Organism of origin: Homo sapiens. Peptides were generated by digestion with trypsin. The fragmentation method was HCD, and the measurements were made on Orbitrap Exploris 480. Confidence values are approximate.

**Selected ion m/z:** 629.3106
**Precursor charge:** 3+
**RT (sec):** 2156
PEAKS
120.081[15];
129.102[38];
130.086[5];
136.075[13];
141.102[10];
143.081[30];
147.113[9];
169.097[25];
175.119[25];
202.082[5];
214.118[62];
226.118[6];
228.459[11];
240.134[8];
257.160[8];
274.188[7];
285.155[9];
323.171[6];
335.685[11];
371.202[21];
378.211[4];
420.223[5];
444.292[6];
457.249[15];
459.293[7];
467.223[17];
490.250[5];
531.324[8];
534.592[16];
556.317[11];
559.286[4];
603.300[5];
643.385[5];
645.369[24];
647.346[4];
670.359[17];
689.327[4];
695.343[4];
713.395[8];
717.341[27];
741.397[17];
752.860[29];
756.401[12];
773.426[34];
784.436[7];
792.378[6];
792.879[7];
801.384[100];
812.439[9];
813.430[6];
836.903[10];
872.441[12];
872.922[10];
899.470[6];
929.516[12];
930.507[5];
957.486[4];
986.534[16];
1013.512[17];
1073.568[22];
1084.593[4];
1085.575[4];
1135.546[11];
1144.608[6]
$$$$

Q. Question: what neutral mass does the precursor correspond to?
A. The calculation (m/z − 1.00728) × 3 returns 1884.910 Da.

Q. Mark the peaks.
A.
| m/z | ion |
|---|---|
| 175.119 | y1 +R |
| 467.223 | y3 +YE |
| 490.250 | y7^2 |
| 603.300 | y9^2 +PE |
| 717.341 | y12^2 +GGN |
| 752.860 | y13^2 +A |
| 801.384 | y14^2 +P |
| 836.903 | y15^2 +A |
| 143.081 | b2 +AA |
| 214.118 | b3 +A |
| 285.155 | b4 +A |
| 792.378 | y14-H2O^2 |
| 792.879 | y14-NH3^2 |
| 257.160 | a4 |
| 141.102 | internal-AP-CO |
| 169.097 | internal-AP |
| 226.118 | internal-PAG |
| 240.134 | internal-AAP |
| 136.075 | Imm-Y |

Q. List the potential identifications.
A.
- AAAAPAGGNPEQRLDYER | almost certain
Apparently also in the isolation window: RSVNVNAASGGVQNSGIVR (3+), giving y2 274.188, y4 444.292, b4 457.249, y5 531.324, b5 556.317, y6 645.369, b6 670.359, b7 741.397, y7 773.426, b8 812.439, b9 899.470, y9 929.516, y10 986.534, b11 1013.512, y11 1073.568, y12 1144.608